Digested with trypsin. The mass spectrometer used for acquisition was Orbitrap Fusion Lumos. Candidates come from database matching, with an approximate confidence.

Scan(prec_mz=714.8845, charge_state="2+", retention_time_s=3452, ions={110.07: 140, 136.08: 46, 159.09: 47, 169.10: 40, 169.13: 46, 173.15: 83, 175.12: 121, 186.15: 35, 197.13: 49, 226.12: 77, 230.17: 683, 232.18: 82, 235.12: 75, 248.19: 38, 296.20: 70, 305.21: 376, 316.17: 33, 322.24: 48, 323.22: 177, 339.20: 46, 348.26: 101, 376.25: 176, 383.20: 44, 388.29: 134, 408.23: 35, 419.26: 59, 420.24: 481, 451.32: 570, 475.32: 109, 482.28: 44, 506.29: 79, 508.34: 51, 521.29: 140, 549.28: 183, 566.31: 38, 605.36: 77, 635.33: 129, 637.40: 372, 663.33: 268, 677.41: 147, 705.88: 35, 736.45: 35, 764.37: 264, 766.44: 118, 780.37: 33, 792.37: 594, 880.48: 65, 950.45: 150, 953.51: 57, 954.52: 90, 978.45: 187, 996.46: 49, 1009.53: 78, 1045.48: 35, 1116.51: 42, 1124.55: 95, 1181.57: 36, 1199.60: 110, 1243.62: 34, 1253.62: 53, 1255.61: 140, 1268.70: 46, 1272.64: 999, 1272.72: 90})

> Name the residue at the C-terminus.
That is lysine (K).

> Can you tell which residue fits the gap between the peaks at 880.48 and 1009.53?
The distance between the peaks is 129.05, which fits the residue mass of glutamate (E), 129.04.

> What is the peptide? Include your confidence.
(tmtpro)-DEEGGWK(tmtpro)
Confidence: good, 85%

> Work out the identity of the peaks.
451.32 (y1) | 637.40 (y2) | 880.48 (y5) | 1009.53 (y6) | 420.24 (b1) | 549.28 (b2) | 792.37 (b5) | 978.45 (b6) | 521.29 (a2) | 764.37 (a5) | 950.45 (a6) | 705.88 (p-H2O++) | 159.09 (imm(W)) | 305.21 (intact tag)

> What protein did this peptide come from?
Geminin coiled-coil domain-containing protein 1 (Gmnc, Q3URY2), residues 319 to 325.

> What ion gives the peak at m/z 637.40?
At m/z 637.40 the ion is y2, which denotes the last 2 residues (WK), charge 1+.

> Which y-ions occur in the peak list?
y1, y2, y5 and y6.

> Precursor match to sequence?
The m/z calculates to 714.8844, so the error is +0.2 ppm.